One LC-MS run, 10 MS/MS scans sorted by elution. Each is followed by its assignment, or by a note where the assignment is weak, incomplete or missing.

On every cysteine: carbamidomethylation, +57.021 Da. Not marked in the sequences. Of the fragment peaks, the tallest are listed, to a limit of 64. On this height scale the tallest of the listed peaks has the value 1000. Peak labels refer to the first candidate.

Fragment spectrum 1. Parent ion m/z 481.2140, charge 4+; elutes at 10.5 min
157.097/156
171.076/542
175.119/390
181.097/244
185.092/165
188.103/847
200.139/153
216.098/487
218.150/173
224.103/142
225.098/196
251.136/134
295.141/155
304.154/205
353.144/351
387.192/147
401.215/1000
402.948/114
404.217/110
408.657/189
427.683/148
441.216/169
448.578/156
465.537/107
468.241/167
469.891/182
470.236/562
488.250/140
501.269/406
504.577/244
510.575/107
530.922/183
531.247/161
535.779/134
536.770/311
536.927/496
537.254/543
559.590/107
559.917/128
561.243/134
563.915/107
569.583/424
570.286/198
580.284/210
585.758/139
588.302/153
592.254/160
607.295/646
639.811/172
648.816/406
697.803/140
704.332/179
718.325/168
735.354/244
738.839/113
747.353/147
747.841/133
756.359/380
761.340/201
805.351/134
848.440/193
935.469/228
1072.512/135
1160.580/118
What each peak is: 157.097 int(PS-CO); 175.119 y1; 185.092 int(PS); 188.103 a2; 216.098 b2; 225.098 int(HS); 295.141 b3-H2O; 304.154 y5-H3PO4++; 353.144 y5++; 401.215 y3; 408.657 y6-NH3++; 465.537 y11+++; 468.241 y8-H3PO4++; 470.236 y4-H3PO4; 536.770 y9-H3PO4++; 569.583 y14+++; 580.284 y10-H3PO4++; 585.758 y9++; 607.295 y5-H3PO4; 648.816 y11-H3PO4++; 697.803 y11++; 735.354 y6-H3PO4; 756.359 y13-H3PO4++; 805.351 y13++; 848.440 y7-H3PO4; 935.469 y8-H3PO4
Proposed peptide: NTPSQHSHSIQHS[+79.9663]PER 99%
Protein match: Bcl-2-associated transcription factor 1 (Bclaf1, Q8K019); Protein positions: 255-270; Organism: Mus musculus; Order not shown by the fragments: N1-T2, S4-Q5, H6-S7, H8-Q11, H12-S13, P14-E15

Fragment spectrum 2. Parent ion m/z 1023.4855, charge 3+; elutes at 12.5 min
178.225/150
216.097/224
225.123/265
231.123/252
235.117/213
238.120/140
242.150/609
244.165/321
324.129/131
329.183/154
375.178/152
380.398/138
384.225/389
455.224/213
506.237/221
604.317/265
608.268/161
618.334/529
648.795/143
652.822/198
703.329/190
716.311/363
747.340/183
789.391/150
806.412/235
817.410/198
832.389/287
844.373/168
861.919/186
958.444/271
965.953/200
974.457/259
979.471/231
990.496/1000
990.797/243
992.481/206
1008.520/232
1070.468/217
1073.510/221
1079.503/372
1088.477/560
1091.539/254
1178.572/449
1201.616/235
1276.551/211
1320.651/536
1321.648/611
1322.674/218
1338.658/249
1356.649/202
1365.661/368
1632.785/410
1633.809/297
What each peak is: 216.097 int(QS); 225.123 b2-NH3; 235.117 int(HP); 242.150 b2; 244.165 y2; 329.183 b3; 384.225 y4-H3PO4; 455.224 int(PASAQ); 618.334 y6-H3PO4; 716.311 y6; 806.412 y8-H3PO4; 990.496 y10-H3PO4; 1070.468 y10-H2O; 1073.510 b10; 1088.477 y10; 1091.539 y11-H3PO4; 1178.572 y12-H3PO4; 1201.616 b11; 1276.551 y12; 1320.651 b12-H2O; 1321.648 b12-NH3; 1338.658 b12; 1632.785 y17-H3PO4
Proposed peptide: LQSGETAKEEKHPASAQSTPSSTPHAS[+79.9663]PK 90%
Order not shown by the fragments: L1-Q2, G4-E10, P13-Q17, S18-T19, P20-T23, P24-S27, P28-K29

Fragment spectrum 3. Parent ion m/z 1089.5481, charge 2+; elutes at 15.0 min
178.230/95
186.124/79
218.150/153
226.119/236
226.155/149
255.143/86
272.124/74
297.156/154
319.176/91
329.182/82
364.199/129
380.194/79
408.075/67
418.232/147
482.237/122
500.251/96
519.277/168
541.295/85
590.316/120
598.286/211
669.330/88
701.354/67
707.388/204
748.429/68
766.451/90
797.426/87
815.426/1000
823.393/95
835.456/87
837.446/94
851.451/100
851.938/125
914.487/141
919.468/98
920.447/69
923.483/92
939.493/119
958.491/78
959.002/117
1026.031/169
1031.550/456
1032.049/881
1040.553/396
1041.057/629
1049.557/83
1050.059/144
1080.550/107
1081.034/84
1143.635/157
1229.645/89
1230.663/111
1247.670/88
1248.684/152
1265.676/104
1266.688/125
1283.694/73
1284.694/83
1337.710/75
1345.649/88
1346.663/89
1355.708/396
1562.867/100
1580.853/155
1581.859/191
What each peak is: 186.124 b2; 218.150 y2; 255.143 b3-H3PO4; 272.124 int(SSP); 297.156 int(PQA); 329.182 y3-H2O; 418.232 y4; 500.251 b6-H3PO4; 519.277 y5; 541.295 int(PDTKV); 590.316 y6; 598.286 int(PQATAE); 701.354 y7-NH3; 797.426 y8-H2O; 815.426 y8; 914.487 y9; 1040.553 p-H3PO4++; 1041.057 p-H3PO4++ M+1; 1080.550 p-H2O++; 1081.034 p-NH3++; 1143.635 y11; 1265.676 b13-H3PO4; 1266.688 b13-H3PO4 M+1; 1337.710 y13-H2O; 1345.649 b13-H2O; 1346.663 b13-H2O M+1; 1355.708 y13; 1562.867 y15-H2O; 1580.853 y15; 1581.859 y15 M+1
Proposed peptide: GKS[+79.9663]ASSPKPDTKVPQATAEAK 50% / GKSASS[+79.9663]PKPDTKVPQATAEAK 35% / GKSAS[+79.9663]SPKPDTKVPQATAEAK 10%
The doubt is over which residue is modified.
Protein match: Cell cycle exit and neuronal differentiation protein 1 (Cend1, Q9JKC6); Protein positions: 5-25; Organism: Mus musculus

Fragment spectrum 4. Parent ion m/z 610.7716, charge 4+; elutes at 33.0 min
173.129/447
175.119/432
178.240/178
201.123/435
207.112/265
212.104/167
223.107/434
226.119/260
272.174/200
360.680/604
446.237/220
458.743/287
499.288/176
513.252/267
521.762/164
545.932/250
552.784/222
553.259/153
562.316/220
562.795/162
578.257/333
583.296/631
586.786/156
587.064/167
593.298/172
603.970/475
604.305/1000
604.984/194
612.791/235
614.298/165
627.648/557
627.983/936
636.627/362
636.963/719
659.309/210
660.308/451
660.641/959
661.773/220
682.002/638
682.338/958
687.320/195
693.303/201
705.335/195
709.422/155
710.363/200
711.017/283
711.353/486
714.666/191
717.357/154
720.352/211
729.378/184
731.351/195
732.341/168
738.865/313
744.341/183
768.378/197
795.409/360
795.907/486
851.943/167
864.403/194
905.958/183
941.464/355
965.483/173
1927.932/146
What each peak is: 173.129 a2; 175.119 y1; 201.123 b2; 360.680 y6++; 446.237 y4; 458.743 y8++; 521.762 y10-H3PO4++; 583.296 y5; 720.352 y6
Proposed peptide: LSYAGGRPPS[+79.9663]YAGS[+79.9663]PVHHAAER 40% / LSY[+79.9663]AGGRPPSYAGS[+79.9663]PVHHAAER 20% / LSYAGGRPPSY[+79.9663]AGS[+79.9663]PVHHAAER 15% / LS[+79.9663]YAGGRPPSYAGS[+79.9663]PVHHAAER 10%
The doubt is over which residue is modified.
Protein match: SRC kinase signaling inhibitor 1 (Srcin1, Q9QWI6); Protein positions: 398-419; Organism: Mus musculus

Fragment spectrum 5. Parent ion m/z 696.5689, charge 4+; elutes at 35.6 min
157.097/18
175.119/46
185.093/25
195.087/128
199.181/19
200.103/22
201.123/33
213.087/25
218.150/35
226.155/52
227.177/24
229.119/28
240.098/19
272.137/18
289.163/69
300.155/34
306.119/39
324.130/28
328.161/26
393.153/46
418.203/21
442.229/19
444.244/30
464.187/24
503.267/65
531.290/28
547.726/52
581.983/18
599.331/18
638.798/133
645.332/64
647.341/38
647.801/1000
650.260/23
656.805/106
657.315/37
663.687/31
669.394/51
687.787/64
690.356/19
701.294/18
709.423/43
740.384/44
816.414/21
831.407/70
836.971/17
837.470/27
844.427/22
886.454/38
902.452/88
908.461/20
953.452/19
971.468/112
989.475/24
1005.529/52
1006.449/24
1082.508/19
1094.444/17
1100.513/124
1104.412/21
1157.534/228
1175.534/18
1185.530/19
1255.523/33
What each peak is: 175.119 y1; 200.103 b2; 328.161 b3; 503.267 y9++; 740.384 y6; 1005.529 y9
Proposed peptide: AQQVAEQQSQQEQGGT[+79.9663]PPAPHSPFR 60% / AQQVAEQQS[+79.9663]QQEQGGTPPAPHSPFR 25%
The doubt is over which residue is modified.
Protein match: Rho GTPase-activating protein 33 (Arhgap33, Q80YF9); Protein positions: 928-952; Organism: Mus musculus

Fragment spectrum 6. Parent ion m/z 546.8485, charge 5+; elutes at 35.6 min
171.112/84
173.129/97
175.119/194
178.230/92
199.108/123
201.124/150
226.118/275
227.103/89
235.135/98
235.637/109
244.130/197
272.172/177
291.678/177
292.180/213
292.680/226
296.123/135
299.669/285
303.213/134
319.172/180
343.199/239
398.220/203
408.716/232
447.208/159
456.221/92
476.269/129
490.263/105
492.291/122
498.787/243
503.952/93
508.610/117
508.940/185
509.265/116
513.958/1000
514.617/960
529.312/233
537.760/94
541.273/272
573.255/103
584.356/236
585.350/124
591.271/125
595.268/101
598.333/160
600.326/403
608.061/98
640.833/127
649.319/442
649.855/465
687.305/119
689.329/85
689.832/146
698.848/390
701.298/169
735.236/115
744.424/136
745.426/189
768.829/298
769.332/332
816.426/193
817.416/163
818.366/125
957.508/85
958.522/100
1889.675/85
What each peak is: 175.119 y1; 408.716 y7++; 490.263 b9-H2O++; 537.760 y9++; 573.255 y5-H2O; 591.271 y5; 595.268 y10++; 687.305 y12-H3PO4++; 768.829 y13-H3PO4++; 769.332 y13-H3PO4++ M+1; 816.426 y7; 818.366 y14-H3PO4++
Proposed peptide: LLKEGEEPTVYS[+79.9663]DDEEPKDETAR 85%
Protein match: Membrane-associated progesterone receptor component 1 (Pgrmc1, O55022); Protein positions: 170-192; Organism: Mus musculus; Order not shown by the fragments: L1-D13, P17-K18, D19-A22

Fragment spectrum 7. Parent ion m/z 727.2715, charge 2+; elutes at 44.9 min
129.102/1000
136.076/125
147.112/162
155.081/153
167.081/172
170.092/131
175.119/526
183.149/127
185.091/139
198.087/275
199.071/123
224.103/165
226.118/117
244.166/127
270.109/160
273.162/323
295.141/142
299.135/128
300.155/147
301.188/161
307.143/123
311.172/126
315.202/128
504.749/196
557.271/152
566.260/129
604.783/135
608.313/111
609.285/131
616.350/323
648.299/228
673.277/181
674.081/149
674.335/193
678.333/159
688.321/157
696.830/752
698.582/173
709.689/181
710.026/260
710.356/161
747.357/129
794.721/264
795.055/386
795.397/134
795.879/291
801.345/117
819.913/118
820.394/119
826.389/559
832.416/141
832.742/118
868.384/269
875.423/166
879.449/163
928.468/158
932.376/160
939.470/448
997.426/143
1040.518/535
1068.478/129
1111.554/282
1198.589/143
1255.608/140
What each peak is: 136.076 immonium Y; 155.081 b2; 175.119 y1; 224.103 b3-H3PO4; 295.141 b4-H3PO4; 673.277 y5; 801.345 y6; 868.384 y7-CH4SO; 932.376 y7; 997.426 y8-CH4SO
Proposed peptide: GPS[+79.9663]AEMQGYM[+15.9949]MR 45% / GPS[+79.9663]AEMQGYMM[+15.9949]R 40%
The doubt is over which residue is modified.
Protein match: Ras/Rap GTPase-activating protein SynGAP (Syngap1, F6SEU4); Protein positions: 750-761; Organism: Mus musculus

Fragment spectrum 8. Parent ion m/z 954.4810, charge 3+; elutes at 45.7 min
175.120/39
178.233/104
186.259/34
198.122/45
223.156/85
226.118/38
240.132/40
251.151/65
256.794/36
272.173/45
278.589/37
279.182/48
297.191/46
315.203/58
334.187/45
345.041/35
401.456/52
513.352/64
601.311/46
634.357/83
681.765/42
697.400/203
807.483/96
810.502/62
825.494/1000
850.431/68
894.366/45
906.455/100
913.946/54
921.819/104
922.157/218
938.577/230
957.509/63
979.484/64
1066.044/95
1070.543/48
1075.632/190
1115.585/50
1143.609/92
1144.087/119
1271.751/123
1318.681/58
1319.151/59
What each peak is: 198.122 b2-H2O; 223.156 int(HI-CO); 226.118 int(QP); 251.151 int(HI); 297.191 b3-H2O; 315.203 b3; 334.187 int(PVH); 513.352 y4; 634.357 b6; 807.483 y7-H2O; 825.494 y7; 850.431 b8; 921.819 p-H3PO4+++; 922.157 p-H3PO4+++ M+1; 938.577 y8; 957.509 y17-H3PO4++; 979.484 b9; 1075.632 y9; 1143.609 y21-H3PO4++; 1271.751 y11
Proposed peptide: KSVYGVTDETQSQS[+79.9663]PVHIPSQPIRK 70% / KSVYGVTDETQS[+79.9663]QSPVHIPSQPIRK 10% / KSVYGVTDET[+79.9663]QSQSPVHIPSQPIRK 5%
The doubt is over which residue is modified.
Protein match: Regulator of G-protein signaling 6 (Rgs6, Q9Z2H2); Protein positions: 231-255; Organism: Mus musculus

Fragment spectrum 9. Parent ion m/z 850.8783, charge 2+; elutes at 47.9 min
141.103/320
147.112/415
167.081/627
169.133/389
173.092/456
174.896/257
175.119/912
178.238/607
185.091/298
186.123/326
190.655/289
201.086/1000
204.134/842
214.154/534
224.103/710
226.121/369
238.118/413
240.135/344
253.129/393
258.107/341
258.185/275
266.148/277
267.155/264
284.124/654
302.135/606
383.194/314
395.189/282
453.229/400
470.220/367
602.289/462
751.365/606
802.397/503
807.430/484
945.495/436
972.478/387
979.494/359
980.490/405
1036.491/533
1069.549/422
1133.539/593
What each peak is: 147.112 y1; 173.092 a2; 186.123 y2-H2O; 201.086 b2; 204.134 y2; 284.124 b3-H2O; 302.135 b3; 383.194 b4-H2O; 470.220 b5-H3PO4; 751.365 y7; 1036.491 y10; 1069.549 y11-CH4SO; 1133.539 y11
Proposed peptide: AETVS[+79.9663]PGEVDAM[+15.9949]TLGK 98%
Protein match: G protein-regulated inducer of neurite outgrowth 1 (Gprin1, Q3UNH4); Protein positions: 491-506; Organism: Mus musculus; Order not shown by the fragments: A1-E2, V4-S5, G7-V9, D10-L14

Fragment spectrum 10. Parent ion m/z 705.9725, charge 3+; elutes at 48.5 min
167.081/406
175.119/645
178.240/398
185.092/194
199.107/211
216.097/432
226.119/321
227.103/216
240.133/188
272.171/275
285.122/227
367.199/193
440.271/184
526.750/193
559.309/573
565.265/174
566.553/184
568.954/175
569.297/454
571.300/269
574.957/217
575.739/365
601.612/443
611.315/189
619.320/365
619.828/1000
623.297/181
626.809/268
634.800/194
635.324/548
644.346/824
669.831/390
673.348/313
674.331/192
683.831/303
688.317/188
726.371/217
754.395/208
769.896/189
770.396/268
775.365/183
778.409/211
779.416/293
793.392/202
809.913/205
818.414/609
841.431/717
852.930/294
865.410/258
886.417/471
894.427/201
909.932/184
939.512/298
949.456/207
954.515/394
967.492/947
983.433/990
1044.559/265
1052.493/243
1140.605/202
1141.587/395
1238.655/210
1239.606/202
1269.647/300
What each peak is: 175.119 y1; 216.097 b2; 285.122 b3-H3PO4; 440.271 y3; 626.809 y11-NH3++; 635.324 y11++; 669.831 y12-H3PO4++; 726.371 y13-H3PO4++; 754.395 y6; 769.896 y14-H3PO4++; 770.396 y14-H3PO4++ M+1; 775.365 y13++; 818.414 y15-H3PO4++; 841.431 y7; 954.515 y8; 1269.647 y11
Proposed peptide: TNS[+79.9663]PSIS[+79.9663]PSMLSNAEHKR 98%
Protein match: Ataxin-2 (Atxn2, O70305); Protein positions: 830-847; Organism: Mus musculus; Order not shown by the fragments: T1-N2, S3-S5, I6-S7, P8-M10, N13-E15, H16-K17

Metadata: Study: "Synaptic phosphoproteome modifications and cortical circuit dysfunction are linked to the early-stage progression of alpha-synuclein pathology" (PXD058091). The sample derives from Mus musculus. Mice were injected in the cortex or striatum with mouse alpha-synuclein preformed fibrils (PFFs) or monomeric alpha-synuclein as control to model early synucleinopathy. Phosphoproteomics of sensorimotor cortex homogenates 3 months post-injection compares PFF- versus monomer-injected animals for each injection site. Cortex homogenized in ammonium bicarbonate with inhibitors, acetone precipitated, reduced/alkylated (iodoethanol), barocycler trypsin digestion, C18 desalting, PolyMAC phosphopeptide enrichment; nanoLC C18 160-min gradient, Orbitrap Fusion Lumos DDA HCD. The sample: strain: C57; material: sensorimotor cortex homogenate; treatment: monomeric alpha-synuclein (control); time: 3 months post-injection; extract: phosphopeptide enrichment (PolyMAC). The digestion used trypsin. Setup: Orbitrap Fusion Lumos, HCD.